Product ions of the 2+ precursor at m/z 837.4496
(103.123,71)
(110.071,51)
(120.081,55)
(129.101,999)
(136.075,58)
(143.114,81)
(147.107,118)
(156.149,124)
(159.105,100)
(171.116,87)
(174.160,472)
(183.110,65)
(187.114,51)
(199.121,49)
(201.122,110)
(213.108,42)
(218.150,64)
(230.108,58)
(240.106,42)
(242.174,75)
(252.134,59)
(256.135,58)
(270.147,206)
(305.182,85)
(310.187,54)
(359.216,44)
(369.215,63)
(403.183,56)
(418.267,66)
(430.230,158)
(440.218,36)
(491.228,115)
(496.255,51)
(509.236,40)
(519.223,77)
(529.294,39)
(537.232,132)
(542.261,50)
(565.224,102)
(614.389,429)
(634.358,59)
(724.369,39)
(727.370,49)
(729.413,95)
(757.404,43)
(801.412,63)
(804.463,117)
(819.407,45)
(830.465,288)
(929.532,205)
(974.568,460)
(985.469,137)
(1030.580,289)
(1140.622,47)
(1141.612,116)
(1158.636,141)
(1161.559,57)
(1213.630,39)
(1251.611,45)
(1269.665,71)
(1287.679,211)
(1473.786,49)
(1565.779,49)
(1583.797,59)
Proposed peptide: ISSVEQTVTDPVLSAK, confident, 99%
PTMs: none
Elemental formula: C72H124N18O27
Calculated monoisotopic mass: 1672.8883 Da
Share of listed intensity explained: 51%
Cleavages seen: 11 of 15
Matched peaks: y1-H2O (129.101), b2 (201.122), y2 (218.150), b3-H2O (270.147), y3 (305.182), b4-H2O (369.215), int SSVE (403.183), y4 (418.267), int QTVT (430.230), y6 (614.389), b7-H2O (727.370), y7 (729.413), y8 (830.465), y9 (929.532), y10 (1030.580), y11-H2O (1140.622), y11-NH3 (1141.612), y11 (1158.636), y12-H2O (1269.665), y12 (1287.679), y14 (1473.786)

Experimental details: Digestion of the proteins employed trypsin.